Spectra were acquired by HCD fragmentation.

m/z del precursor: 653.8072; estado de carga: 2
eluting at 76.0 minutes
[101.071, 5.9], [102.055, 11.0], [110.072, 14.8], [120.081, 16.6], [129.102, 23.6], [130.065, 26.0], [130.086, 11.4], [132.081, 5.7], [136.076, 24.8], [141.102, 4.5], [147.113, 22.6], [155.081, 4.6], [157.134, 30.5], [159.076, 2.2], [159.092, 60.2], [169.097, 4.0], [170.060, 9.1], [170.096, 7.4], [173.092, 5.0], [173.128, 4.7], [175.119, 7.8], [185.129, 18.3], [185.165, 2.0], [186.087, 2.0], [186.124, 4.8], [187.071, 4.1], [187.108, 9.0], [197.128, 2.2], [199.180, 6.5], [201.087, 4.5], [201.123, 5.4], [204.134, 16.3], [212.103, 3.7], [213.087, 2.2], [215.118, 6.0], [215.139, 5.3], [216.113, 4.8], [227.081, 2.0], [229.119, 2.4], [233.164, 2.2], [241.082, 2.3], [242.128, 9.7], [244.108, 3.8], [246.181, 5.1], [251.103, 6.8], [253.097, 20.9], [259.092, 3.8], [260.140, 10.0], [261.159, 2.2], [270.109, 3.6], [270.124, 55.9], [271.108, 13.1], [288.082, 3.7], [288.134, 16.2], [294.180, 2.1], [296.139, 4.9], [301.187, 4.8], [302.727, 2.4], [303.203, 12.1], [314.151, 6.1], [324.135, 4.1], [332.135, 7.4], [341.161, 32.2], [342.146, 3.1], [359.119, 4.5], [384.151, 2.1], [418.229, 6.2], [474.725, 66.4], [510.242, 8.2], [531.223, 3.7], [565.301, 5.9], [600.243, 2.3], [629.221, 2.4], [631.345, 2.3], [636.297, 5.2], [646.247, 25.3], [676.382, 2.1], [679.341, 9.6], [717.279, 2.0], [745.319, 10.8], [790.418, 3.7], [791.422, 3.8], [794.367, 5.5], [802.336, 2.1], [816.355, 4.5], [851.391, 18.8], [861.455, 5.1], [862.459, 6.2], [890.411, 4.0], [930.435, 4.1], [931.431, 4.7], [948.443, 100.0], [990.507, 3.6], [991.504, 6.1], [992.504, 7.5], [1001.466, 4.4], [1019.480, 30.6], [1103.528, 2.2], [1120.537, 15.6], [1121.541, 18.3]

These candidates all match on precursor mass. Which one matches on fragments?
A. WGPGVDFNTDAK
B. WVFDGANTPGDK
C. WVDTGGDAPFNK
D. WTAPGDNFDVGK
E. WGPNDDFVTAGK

D. The b and y ion matches total 4 for A, 2 for B, 4 for C, 14 for D and 5 for E.

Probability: 99%
Explained peaks:
- 120.08: Imm-F
- 129.10: y1-18
- 130.09: y1-17
- 141.10: int(AP-28)
- 147.11: y1
- 155.08: int(PG)
- 159.09: Imm-W
- 169.10: int(AP)
- 173.09: int(TA)
- 186.12: y2-18
- 187.11: y2-17
- 204.13: y2
- 260.14: a2
- 270.11: int(PGD)
- 270.12: b2-18
- 288.13: b2
- 303.20: y3
- 341.16: b3-18
- 384.15: int(PGDN)
- 418.23: y4
- 474.73: y9(2+)
- 510.24: y10(2+)
- 531.22: int(PGDNF)
- 565.30: y5
- 646.25: int(PGDNFD)
- 679.34: y6
- 794.37: y7
- 851.39: y8
- 930.44: y9-18
- 931.43: y9-18 13C
- 948.44: y9
- 1001.47: y10-18
- 1019.48: y10
- 1120.54: y11
- 1121.54: y11 13C